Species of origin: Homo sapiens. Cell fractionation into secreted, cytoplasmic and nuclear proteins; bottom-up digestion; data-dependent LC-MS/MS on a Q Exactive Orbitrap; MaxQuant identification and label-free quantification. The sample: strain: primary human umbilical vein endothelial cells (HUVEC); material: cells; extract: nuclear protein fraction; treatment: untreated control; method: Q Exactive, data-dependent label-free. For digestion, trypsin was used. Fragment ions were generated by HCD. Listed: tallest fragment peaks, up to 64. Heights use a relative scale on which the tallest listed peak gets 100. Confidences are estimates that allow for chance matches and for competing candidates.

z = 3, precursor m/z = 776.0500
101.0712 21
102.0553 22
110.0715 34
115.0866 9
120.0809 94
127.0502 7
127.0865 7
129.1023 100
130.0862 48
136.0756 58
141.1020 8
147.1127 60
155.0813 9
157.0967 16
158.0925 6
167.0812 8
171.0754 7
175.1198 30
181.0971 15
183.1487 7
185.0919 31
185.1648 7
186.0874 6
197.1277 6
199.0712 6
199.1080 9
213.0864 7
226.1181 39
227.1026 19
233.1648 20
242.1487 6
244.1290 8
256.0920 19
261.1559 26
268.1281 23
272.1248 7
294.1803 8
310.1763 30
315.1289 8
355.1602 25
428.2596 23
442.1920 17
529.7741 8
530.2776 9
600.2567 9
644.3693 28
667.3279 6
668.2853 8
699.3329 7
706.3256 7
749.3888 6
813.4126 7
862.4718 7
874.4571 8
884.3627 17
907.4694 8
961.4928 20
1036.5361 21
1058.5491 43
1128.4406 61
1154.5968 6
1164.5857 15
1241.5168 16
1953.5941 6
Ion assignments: y1 +K (147.1127), y2 +N (261.1559), y5++ +QVV (294.1803), y6 +G (644.3693), y8 +TE (874.4571), y9 +S (961.4928), y10 +P (1058.5491), y10++ (529.7741), y1-H2O (129.1023), y1-NH3 (130.0862), y2-NH3 (244.1290), y11-NH3 (1154.5968), b2-H2O (185.0919), b3-H2O (272.1248), internal EGQ (315.1289), internal EPQ (355.1602), internal PQES (442.1920), internal PEPQES (668.2853), imm(Q) (101.0712), imm(E) (102.0553), y10++ iso1 (530.2776)
Proposed sequence: TTSPEPQESPTLPSTEGQVVNK, 0.90
Backbone bonds with an ion: 7 of 21; Protein match: Smoothelin (SMTN, P53814); Neutral mass: 2325.128 Da; Order not shown by the fragments: T1-L12, T15-E16, Q18-V20